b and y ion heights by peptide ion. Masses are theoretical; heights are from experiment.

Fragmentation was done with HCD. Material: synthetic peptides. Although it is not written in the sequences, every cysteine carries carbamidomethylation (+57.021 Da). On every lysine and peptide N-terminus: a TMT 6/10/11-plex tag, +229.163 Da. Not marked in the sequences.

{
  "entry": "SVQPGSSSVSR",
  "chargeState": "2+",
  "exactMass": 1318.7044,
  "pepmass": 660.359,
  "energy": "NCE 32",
  "mz": [776.390,544.329,904.448,416.271,317.202,1003.517,175.119,959.500,1145.600,1058.568,785.435,679.337,872.468,698.403,535.283,448.251,622.315,262.151],
  "intensity": [100,99,36,35,26,24,22,16,15,13,9,7,7,6,4,3,3,2],
  "assignment": ["y8","b3","y9","b2","b1","y10","y1","b8","b10","b9","b6","y7","b7","b5","y5","y4","y6","y2"]
}

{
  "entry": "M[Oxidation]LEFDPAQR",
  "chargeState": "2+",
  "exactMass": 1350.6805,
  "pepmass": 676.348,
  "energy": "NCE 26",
  "mz": [471.267,881.428,175.119,377.206,619.332,975.489,1177.576],
  "intensity": [100,46,6,3,1,1,1],
  "assignment": ["y4","b5","y1","b1","b3","y8","b8"]
}

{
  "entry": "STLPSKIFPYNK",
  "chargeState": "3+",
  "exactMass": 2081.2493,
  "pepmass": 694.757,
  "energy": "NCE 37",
  "mz": [750.435,666.918,536.842,593.384,531.334,776.469,418.250,897.503,490.319,376.276,317.202,375.721,1010.587,833.011,684.426,715.419,853.998,883.534,449.255,796.976,1072.677,1185.761,1332.829,727.942],
  "intensity": [100,77,72,69,53,42,40,31,27,26,23,10,8,7,6,6,6,6,4,4,4,3,3,2],
  "assignment": ["y4","b8^2","b6^2","b7^2","b3","y9^2","b2","y5","y2","y1","b1","y4^2","y6","y10^2","y7^2","b5","b11^2","y11^2","y5^2","b10^2","b6","b7","b8","y8^2"]
}

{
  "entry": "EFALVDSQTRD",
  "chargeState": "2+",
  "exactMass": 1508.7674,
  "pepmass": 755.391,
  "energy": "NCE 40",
  "mz": [606.284,577.318,359.213,690.402,506.281,904.498,789.471,1151.569,1004.501,721.311,820.380,290.146,391.194,933.464,519.252,991.530,688.872,1119.588],
  "intensity": [100,68,65,60,38,30,20,11,8,7,7,6,6,6,4,4,3,3],
  "assignment": ["y5","b3","b1","b4","b2","b6","b5","y10","y9","y6","y7","y2","y3","y8","y4","b7","b10^2","b8"]
}

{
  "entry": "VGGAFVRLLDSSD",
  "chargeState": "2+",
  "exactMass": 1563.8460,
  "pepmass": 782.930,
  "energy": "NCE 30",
  "mz": [629.379,329.239,716.411,1236.622,458.782,661.387,571.866,672.896,386.260,514.319,221.077,760.456,443.282,515.324,1179.600,308.109,805.405,904.473,1122.579],
  "intensity": [100,17,13,10,9,9,6,6,4,4,3,3,2,2,2,1,1,1,1],
  "assignment": ["b10^2","b1","b12^2","y12","b7^2","b5","b9^2","b11^2","b2","b4","y2","b6","b3","b8^2","y11","y3","y7","y8","y10"]
}

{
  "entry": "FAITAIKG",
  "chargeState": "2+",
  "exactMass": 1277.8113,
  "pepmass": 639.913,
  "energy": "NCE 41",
  "mz": [448.276,377.239,733.445,662.407,433.297,561.360,718.466,846.529,617.418,902.587,546.381,831.550],
  "intensity": [100,71,67,58,56,52,46,37,36,32,29,19],
  "assignment": ["b2","b1","b5","b4","y2","b3","y5","b6","y4","y7","y3","y6"]
}

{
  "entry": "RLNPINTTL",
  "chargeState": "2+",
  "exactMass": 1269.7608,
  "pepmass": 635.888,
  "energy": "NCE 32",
  "mz": [570.340,519.817,469.293,412.271,613.398,233.150,561.324,937.578,823.535,355.729,658.377,1038.626,386.271,132.102,334.197,448.240,499.355,710.451,1139.673],
  "intensity": [100,89,88,47,42,41,39,30,26,18,13,13,10,7,5,5,5,3,3],
  "assignment": ["b8^2","b7^2","b6^2","b5^2","b3","y2","y5","b6","b5","b4^2","y6","b7","b1","y1","y3","y4","b2","b4","b8"]
}

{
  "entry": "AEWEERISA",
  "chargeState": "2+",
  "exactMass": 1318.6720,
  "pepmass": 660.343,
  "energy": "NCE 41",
  "mz": [745.372,430.250,616.329,575.315,874.414,890.437,301.207,446.272,515.761,177.087,1019.479,704.357,615.819],
  "intensity": [100,90,76,62,40,40,37,31,28,18,18,8,7],
  "assignment": ["b4","b2","b3","y5","b5","y7","b1","y4","b6^2","y2","y8","y6","b8^2"]
}

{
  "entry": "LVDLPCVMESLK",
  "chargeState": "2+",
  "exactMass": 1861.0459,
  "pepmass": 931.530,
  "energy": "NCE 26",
  "mz": [557.350,670.434,1192.627,1305.711,442.323,343.254,376.276,1420.738,576.392,1519.806,836.475,1286.669,489.360,705.434,1157.626,1486.785,927.517,1026.586,596.817,935.543],
  "intensity": [100,66,66,57,26,25,22,18,15,13,9,8,6,5,5,5,4,4,3,3],
  "assignment": ["b3","b4","y8","y9","b2","b1","y1","y10","y3","y11","y5","b9","y2","y4","b8","b11","b6","b7","y8^2","y6"]
}

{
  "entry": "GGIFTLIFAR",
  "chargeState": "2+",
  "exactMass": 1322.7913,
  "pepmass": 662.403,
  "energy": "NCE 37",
  "mz": [818.497,175.119,705.413,931.581,344.213,604.366,457.297,867.509,1078.650,1149.687,1037.614,720.440,287.192,393.224,619.393,246.156,506.309,980.593],
  "intensity": [100,70,70,51,27,25,24,23,17,16,13,12,10,9,9,8,8,6],
  "assignment": ["b6","y1","b5","b7","b2","b4","b3","y7","b8","b9","y9","y6","b1","y3","y5","y2","y4","y8"]
}

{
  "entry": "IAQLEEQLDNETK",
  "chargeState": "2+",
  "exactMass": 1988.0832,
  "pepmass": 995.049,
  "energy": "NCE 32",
  "mz": [720.409,343.254,542.350,414.291,477.323,376.276,784.477,655.434,1269.689,835.436,913.519,948.520,1041.578,1646.844,1334.664,1205.621,1076.578,1447.748,606.366,1154.662,1512.774,1575.806,1383.732,1613.822],
  "intensity": [100,96,78,62,58,55,50,45,42,38,38,31,31,29,27,26,24,19,17,17,11,10,6,6],
  "assignment": ["y4","b1","b3","b2","y2","y1","b5","b4","b9","y5","b6","y6","b7","y12","y9","y8","y7","y10","y3","b8","b11","y11","b10","b12"]
}

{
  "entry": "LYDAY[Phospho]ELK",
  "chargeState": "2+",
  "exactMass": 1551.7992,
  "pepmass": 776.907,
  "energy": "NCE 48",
  "mz": [343.254,621.345,376.276,489.360,506.318,692.382,618.402,935.411,932.469,1064.454,861.432,1047.496],
  "intensity": [100,95,69,27,25,22,10,5,3,3,2,1],
  "assignment": ["b1","b3","y1","y2","b2","b4","y3","b5","y5","b6","y4","y6"]
}